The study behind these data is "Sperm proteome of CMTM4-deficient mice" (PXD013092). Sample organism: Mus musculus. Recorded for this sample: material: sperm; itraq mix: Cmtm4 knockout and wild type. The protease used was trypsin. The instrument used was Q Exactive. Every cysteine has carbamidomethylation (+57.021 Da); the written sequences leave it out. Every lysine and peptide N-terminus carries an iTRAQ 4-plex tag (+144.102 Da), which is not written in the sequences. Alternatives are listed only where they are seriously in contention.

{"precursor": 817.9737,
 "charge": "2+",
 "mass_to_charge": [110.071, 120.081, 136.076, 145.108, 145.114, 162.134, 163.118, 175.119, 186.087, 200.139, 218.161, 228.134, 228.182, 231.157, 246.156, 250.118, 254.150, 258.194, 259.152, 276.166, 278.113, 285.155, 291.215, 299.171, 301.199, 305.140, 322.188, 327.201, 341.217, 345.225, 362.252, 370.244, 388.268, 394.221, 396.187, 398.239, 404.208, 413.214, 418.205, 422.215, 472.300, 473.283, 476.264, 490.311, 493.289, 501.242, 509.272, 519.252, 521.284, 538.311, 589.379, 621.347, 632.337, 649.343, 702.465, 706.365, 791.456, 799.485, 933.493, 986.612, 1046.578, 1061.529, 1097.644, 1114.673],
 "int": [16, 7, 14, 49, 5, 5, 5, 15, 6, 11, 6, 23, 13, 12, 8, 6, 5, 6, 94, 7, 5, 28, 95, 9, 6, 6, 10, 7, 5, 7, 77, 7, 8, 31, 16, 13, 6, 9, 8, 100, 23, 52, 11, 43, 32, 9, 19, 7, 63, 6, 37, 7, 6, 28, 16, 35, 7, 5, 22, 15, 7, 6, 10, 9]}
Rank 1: NYVQGINLVQAK
Assignment confidence: 0.99
PTMs: only the fixed ones
Molecular formula: C68[13C]6H123N19[15N]2O20
Precursor mass error: -4.1 ppm
Matched intensity: 80%
Protein match: Large ribosomal subunit protein bL12m (Mrpl12, Q9DB15)
Residues: 154-165
Neutral mass: 1633.933 Da
Order not fixed by the main ion series: I6-N7
Annotation: 422.215 -> b2 | 291.215 -> y1 | 259.152 -> b1 | 362.252 -> y2 | 521.284 -> b3 | 473.283 -> y3-NH3 | 145.108 -> whole tag | 490.311 -> y3 | 589.379 -> y4 | 706.365 -> b5 | 493.289 -> a3 | 394.221 -> a2 | 649.343 -> b4 | 285.155 -> VQG internal | 472.300 -> y3-H2O | 228.134 -> VQ internal | 933.493 -> b7 | 702.465 -> y5 | 986.612 -> y8 | 136.076 -> imm(Y) | 398.239 -> VQGI internal | 231.157 -> a1 | 200.139 -> VQ-CO internal | 1097.644 -> y9-NH3 | 299.171 -> QGI internal | 413.214 -> QGIN internal | 1114.673 -> y9 | 327.201 -> NLV internal | 1046.578 -> b8 | 345.225 -> y2-NH3 | 621.347 -> a4 | 404.208 -> b2-H2O | 186.087 -> QG internal | 341.217 -> INL internal | 799.485 -> y6-NH3